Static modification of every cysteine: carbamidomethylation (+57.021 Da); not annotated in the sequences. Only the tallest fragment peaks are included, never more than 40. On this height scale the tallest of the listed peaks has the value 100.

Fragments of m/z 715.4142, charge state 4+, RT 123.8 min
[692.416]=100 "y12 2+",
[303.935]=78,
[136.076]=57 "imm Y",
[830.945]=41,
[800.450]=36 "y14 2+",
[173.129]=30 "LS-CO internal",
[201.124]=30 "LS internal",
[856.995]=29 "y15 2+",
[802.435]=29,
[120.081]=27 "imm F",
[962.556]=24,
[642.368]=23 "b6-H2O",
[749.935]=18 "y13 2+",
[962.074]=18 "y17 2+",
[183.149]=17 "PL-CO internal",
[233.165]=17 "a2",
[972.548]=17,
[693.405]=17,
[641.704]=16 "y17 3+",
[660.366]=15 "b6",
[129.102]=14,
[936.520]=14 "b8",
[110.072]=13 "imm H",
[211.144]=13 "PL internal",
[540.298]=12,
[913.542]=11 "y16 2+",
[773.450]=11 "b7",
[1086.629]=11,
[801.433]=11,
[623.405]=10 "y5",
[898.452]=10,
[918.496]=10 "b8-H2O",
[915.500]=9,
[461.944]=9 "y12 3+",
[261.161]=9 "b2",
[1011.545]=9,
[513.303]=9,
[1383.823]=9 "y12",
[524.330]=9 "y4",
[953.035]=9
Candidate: FLSLQALYPLLTDPSLNLHVVHLVR (0.90)
Mods: none
Molecular formula: C135H216N34O34
Precursor error: +2.1 ppm
Share of listed intensity explained: 65%
Bonds covered: 11 of 24
Source protein: Carbohydrate sulfotransferase 4 (Chst4, Q9R1I1)
Position in protein: 180-204
Species: Mus musculus
Neutral mass: 2857.628 Da

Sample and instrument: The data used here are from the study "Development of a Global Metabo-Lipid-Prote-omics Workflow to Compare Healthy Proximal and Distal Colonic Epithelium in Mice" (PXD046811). The sample comes from Mus musculus. Recorded for this sample: genotype: wild type; health: healthy. Protease used: trypsin. MS2 spectra: HCD, acquired on Q Exactive HF-X.